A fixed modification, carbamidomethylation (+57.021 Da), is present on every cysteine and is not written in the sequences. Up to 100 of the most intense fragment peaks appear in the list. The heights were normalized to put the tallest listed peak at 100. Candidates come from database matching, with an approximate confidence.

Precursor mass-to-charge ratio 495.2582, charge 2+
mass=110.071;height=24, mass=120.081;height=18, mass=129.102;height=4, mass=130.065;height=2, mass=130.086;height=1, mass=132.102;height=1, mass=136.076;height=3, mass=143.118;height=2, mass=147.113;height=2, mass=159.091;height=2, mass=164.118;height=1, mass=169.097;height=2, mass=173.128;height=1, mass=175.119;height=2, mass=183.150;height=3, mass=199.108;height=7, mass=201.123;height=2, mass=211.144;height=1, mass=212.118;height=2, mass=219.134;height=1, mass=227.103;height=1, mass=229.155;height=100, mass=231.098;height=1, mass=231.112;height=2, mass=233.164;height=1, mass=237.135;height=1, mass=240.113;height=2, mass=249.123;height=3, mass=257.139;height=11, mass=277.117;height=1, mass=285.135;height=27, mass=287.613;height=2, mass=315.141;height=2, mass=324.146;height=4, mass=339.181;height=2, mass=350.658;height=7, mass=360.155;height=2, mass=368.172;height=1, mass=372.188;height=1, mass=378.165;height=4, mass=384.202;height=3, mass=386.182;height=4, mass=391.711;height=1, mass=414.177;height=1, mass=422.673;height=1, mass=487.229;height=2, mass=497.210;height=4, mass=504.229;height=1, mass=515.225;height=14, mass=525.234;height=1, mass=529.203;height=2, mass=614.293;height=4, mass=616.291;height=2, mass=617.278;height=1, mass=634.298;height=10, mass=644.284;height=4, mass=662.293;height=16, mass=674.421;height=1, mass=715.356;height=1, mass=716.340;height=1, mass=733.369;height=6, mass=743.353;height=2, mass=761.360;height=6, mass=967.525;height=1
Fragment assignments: 110.071 imm H, 120.081 imm F, 132.102 y1, 211.144 y2-H2O, 229.155 y2, 231.098 internal-TE, 231.112 internal-FT-H2O, 249.123 internal-FT, 257.139 a2, 277.117 internal-EF, 285.135 b2, 360.155 internal-FTE-H2O, 368.172 b3-H2O, 378.165 internal-FTE, 386.182 b3, 487.229 a4, 497.210 b4-H2O, 515.225 b4, 525.234 internal-FTEF, 634.298 a5, 644.284 b5-H2O, 662.293 b5, 733.369 a6, 743.353 b6-H2O, 761.360 b6
Proposed peptide: HFTEFVPL (99%)
Molecular formula: C49H68N10O12; Calculated monoisotopic mass: 988.5018 Da; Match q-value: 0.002; Protein match: V-type proton ATPase catalytic subunit A (ATP6V1A, P31404); Residues: 468-475; Measured neutral mass: 988.502 Da; Peptide ends: one end was not made by the enzyme; Residues whose order the peaks leave open: H1-F2

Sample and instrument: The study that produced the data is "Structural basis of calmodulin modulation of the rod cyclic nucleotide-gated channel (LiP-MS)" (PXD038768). The sample was prepared from Bos taurus. Experimental condition: material: rod outer segment membranes. Peptides were generated by digestion with trypsin. Instrument: Orbitrap Exploris 480; fragmentation: HCD.